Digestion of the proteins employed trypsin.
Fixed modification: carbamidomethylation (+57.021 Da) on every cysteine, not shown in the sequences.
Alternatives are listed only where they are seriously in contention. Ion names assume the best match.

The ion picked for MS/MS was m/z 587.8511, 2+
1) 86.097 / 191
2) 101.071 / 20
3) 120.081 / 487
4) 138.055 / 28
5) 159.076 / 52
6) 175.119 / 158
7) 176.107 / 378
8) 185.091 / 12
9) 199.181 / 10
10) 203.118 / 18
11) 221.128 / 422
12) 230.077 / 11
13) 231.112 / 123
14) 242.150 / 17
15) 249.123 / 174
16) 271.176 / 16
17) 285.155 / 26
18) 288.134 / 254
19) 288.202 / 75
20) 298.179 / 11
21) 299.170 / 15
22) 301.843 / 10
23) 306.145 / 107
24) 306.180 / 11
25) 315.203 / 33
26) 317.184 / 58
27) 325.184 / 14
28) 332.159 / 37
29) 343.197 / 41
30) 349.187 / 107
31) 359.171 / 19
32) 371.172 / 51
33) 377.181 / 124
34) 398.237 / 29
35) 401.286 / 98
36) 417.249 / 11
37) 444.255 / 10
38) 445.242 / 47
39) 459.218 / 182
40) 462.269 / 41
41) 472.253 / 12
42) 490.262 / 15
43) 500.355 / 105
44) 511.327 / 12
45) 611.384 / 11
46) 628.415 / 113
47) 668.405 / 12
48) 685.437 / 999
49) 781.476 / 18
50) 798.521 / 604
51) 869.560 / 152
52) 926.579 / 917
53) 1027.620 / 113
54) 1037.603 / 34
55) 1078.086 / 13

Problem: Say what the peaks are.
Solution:
y(1): 175.119
y(2): 288.202
y(3): 401.286
y(4): 500.355
y(5): 628.415
y(6): 685.437
y(7): 798.521
y(8): 869.560
y(9): 926.579
y(10): 1027.620
b(2): 249.123
b(3): 306.145
b(4): 377.181
b(5): 490.262
y(2)-NH3: 271.176
y(5)-NH3: 611.384
y(6)-NH3: 668.405
b(2)-H2O: 231.112
b(3)-H2O: 288.134
b(4)-H2O: 359.171
b(5)-H2O: 472.253
a(2): 221.128
a(4): 349.187
a(5): 462.269
internal TG: 159.076
internal GAL: 242.150
internal GQV: 285.155
internal LGQ: 299.170
internal TGAL: 343.197
internal LGQV: 398.237
immonium L/I: 86.097
immonium Q: 101.071
immonium F: 120.081

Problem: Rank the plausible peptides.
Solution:
1. FTGALGQVLIR, 99%